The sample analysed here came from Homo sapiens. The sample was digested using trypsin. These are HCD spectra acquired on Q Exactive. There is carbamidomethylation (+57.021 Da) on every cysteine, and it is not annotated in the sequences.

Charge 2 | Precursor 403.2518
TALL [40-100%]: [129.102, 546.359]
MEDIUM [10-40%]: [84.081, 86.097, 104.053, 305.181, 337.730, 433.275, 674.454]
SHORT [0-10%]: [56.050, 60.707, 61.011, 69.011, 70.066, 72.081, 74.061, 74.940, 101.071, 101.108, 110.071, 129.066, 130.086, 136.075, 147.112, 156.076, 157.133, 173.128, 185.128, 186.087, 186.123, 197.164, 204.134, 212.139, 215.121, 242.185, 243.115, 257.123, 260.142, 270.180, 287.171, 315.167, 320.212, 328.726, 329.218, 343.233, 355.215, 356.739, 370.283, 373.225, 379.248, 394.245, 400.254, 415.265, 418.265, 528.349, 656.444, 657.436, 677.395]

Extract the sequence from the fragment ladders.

Precursor neutral mass is 804.489 Da (m/z 403.2518, charge state 2+).

From the C-terminus, the y series, with water plus one proton (19.018) as its origin:
y1 147.112: +128.094 = K
y2 204.134: +57.022 = G
y3 305.181: +101.047 = T
y4 433.275: +128.094 = K
y5 546.359: +113.084 = L/I
y6 674.454: +128.095 = K
From the end of the y ladder to the whole peptide (MH+): 131.04 = M

b ions, from the N-terminus, starting at a proton (1.007):
b2 260.142: +259.135 = a mass that would fit K + M
b3 373.225: +113.083 = L/I

The peptide that matches is MKIKTGK, with a calculated mass of 804.489 Da. Note that the steps do not separate L from I.

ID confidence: 0.99
Identified fragments: 147.11 -> y1 +K | 204.13 -> y2 +G | 305.18 -> y3 +T | 433.28 -> y4 +K | 546.36 -> y5 +I | 674.45 -> y6 +K | 337.73 -> y6^2 | 260.14 -> b2 +MK | 373.23 -> b3 +I | 129.10 -> y1-H2O | 130.09 -> y1-NH3 | 186.12 -> y2-H2O | 287.17 -> y3-H2O | 415.27 -> y4-H2O | 528.35 -> y5-H2O | 656.44 -> y6-H2O | 328.73 -> y6-H2O^2 | 329.22 -> y6-NH3^2 | 243.12 -> b2-NH3 | 355.22 -> b3-H2O | 394.25 -> precursor-H2O^2 | 242.19 -> internal KI | 343.23 -> internal IKT | 400.25 -> internal IKTG | 74.06 -> Imm-T | 84.08 -> Imm-K-NH3 | 86.10 -> Imm-L/I | 101.11 -> Imm-K | 104.05 -> Imm-M